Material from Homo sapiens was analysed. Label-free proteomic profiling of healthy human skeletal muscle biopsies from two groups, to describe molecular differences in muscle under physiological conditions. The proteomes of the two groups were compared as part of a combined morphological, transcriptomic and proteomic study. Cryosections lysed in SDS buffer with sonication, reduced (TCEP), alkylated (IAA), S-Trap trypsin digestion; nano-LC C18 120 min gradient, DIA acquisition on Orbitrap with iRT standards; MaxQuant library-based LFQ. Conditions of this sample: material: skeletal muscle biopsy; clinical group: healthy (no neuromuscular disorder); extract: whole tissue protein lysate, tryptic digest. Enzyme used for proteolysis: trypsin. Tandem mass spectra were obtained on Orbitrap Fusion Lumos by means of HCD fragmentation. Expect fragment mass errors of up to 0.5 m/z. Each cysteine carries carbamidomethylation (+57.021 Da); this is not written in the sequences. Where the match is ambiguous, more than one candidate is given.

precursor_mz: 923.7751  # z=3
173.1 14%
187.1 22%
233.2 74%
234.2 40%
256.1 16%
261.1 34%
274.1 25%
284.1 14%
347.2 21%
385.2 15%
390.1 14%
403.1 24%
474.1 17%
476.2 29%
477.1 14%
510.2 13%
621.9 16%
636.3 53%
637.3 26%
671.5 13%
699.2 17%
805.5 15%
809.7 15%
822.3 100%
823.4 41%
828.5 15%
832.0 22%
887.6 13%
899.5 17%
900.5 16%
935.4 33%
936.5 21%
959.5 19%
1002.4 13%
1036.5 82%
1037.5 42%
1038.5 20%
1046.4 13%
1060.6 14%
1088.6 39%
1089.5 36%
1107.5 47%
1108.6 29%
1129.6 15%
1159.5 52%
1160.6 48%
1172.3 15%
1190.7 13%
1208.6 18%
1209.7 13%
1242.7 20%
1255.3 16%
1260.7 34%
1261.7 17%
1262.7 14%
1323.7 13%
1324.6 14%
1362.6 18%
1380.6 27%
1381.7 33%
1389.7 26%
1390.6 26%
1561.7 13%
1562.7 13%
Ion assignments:
  822.3 y6
  1036.5 y8
  233.2 a2
  636.3 y5
  1159.5 b10
  1160.6 b10 13C
  1107.5 y9
  1037.5 y8 13C
  823.4 y6 13C
  1088.6 b9
  1260.7 b11
  261.1 b2
  935.4 y7
  476.2 y4
  1108.6 y9 13C
  1380.6 y12
  637.3 y5 13C
  1390.6 b12 13C
  1389.7 b12
  832.0 b15++
  347.2 y3
  936.5 y7 13C
  959.5 b8
  1208.6 y10
  1362.6 y12-H2O
  1261.7 b11 13C
  1255.3 y22++
  390.1 b3
  1190.7 y21++
  1562.7 b14 13C
  1323.7 y11
  1561.7 b14
  1209.7 y10 13C
First choice: FIEGLRNEEATEGDTATLWCELSK
Confidence: very strong, 99%
Mods: only the fixed ones
Chemical formula: C119H185N31O43S
Theoretical neutral mass: 2768.2963 Da
Error: +2.6 ppm
Backbone bonds with an ion: 16 of 23
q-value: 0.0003
Observed mass: 2768.303 Da
Order taken from the database: F1-I2, G4-E8, L22-K24